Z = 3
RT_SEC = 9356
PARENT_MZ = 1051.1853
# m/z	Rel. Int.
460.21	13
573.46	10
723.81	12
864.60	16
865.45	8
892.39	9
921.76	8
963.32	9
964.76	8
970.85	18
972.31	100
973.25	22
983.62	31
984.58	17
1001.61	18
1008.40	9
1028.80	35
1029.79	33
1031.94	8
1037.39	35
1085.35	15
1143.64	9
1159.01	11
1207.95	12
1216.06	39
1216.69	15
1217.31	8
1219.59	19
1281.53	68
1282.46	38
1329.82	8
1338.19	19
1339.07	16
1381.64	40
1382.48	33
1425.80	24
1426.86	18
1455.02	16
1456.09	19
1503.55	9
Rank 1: [Carbamyl]-SIFSIMNFLLPERDILSMHC[Carbamidomethyl]SANVGEK
How sure: 85%
Chemical formula: C137H219N37O42S3
Precursor error: +1.3 ppm
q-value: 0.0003
Measured neutral mass: 3150.534 Da
Order not fixed by the main ion series: S1-I2, P11-L16, S17-M18, C20-E26
Marked peaks:
mz,ion
460.21,b4-H2O
723.81,y13^2 or y19^3
864.60,y8
865.45,y8 isotope
892.39,y23^3
963.32,y17-H2O^2
972.31,y17^2
983.62,b8
984.58,b8 isotope
1001.61,y9
1028.80,y18^2
1085.35,y19^2
1159.01,y20^2
1216.06,y21^2
1219.59,y11
1281.53,y22^2
1381.64,y24^2
1455.02,y25^2
1503.55,b26^2

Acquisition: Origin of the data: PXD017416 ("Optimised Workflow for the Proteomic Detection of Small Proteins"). The sample derives from Bacillus subtilis subsp. subtilis str. 168. The sample: strain: 168 trp+; material: cells; extract: Lys-C digest; method: LTQ Orbitrap Elite, CID. MS/MS fragmentation: CID. Fragments were measured at unit resolution, so match them within 0.5 m/z.